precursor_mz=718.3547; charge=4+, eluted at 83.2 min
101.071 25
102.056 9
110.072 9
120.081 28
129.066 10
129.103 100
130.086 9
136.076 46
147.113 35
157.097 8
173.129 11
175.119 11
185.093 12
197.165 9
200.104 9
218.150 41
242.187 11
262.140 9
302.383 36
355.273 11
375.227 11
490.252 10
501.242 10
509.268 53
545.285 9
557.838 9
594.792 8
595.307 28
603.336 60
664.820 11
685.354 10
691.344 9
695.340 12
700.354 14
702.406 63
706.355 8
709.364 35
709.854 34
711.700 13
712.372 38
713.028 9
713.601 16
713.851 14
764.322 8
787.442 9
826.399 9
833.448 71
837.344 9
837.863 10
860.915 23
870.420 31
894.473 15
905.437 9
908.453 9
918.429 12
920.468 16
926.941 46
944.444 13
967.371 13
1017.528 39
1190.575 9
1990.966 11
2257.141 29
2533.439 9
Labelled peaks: y1 +K 147.113 | y2 +D 262.140 | y3 +I 375.227 | y4 +D 490.252 | y5 +L 603.336 | y6 +V 702.406 | y7 +M 833.448 | y8 +S 920.468 | y9 +P 1017.528 | y9++ 509.268 | b2 +KI 242.187 | b3 +L 355.273 | b7 894.473 | b13++ 826.399 | b15++ +SN 926.941 | b20++ 1190.575 | y1-H2O 129.103 | y1-NH3 130.086 | b14-H2O++ 860.915 | b15-NH3++ 918.429 | prec-H2O++++ 713.601 | prec-NH3++++ 713.851 | PS-CO internal 157.097 | PS internal 185.093 | Imm-Q 101.071 | Imm-E 102.056 | Imm-F 120.081 | Imm-Y 136.076
What it could be:
1. KILFYNDEQDKEQSNPSMVLDIDK via the M+1 peak [90%]
Calculated monoisotopic mass: 2868.3851 Da | Backbone bonds with an ion: 13 of 23 | Protein: Rho-associated protein kinase 1 (ROCK1, Q13464) | Precursor neutral mass: 2869.390 Da (M+1 peak)

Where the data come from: The sample was taken from Homo sapiens. Experimental condition: material: cultured breast cancer cells. Digested with trypsin. Precursor fragmentation: HCD.